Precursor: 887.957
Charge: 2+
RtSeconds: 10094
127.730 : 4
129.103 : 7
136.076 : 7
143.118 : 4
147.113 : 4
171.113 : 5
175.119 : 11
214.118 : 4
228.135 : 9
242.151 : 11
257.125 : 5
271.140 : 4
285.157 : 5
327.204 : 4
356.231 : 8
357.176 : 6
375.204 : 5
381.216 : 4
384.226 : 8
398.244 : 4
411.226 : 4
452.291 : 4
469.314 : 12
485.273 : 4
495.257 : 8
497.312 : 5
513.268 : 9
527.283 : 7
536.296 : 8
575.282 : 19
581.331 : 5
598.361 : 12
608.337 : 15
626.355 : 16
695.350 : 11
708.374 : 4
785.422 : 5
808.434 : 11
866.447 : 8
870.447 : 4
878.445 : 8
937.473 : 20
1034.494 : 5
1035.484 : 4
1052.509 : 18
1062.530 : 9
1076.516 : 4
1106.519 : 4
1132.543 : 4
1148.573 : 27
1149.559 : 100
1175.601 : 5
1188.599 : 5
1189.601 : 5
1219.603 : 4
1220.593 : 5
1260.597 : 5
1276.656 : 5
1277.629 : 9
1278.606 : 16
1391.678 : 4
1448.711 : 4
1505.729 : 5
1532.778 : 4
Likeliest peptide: LGVGGLEPN[+0.9840]ELSGFQTR
Conf.: near certain
Formula: C77H123N21O27
Theoretical neutral mass: 1773.8897 Da
Matched intensity: 61%
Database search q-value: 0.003
Measured neutral mass: 1773.899 Da
Residues the ladder does not order: L1-G2, S12-T16
Fragment ions:
m/z 143.12: a2+
m/z 171.11: b2+
m/z 175.12: y1+
m/z 214.12: int(GVG)
m/z 228.14: int(GGL)
m/z 271.14: int(GVGG)
m/z 327.20: b4+
m/z 356.23: a5+
m/z 357.18: int(GGLE)
m/z 384.23: b5+
m/z 469.31: a6+
m/z 497.31: b6+
m/z 575.28: y10++
m/z 598.36: a7+
m/z 608.34: b7-H2O+
m/z 626.36: b7+
m/z 695.35: y6+
m/z 808.43: y7+
m/z 937.47: y8+
m/z 1034.49: y9-H2O+
m/z 1035.48: y9-NH3+
m/z 1052.51: y9+
m/z 1132.54: y10-NH3+
m/z 1149.56: y10+
m/z 1260.60: y11-H2O+
m/z 1278.61: y11+
m/z 1391.68: y12+
m/z 1448.71: y13+
m/z 1505.73: y14+

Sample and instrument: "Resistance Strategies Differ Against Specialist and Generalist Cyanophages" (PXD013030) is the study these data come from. Digested with trypsin. Acquisition details: instrument Q Exactive, fragmentation HCD.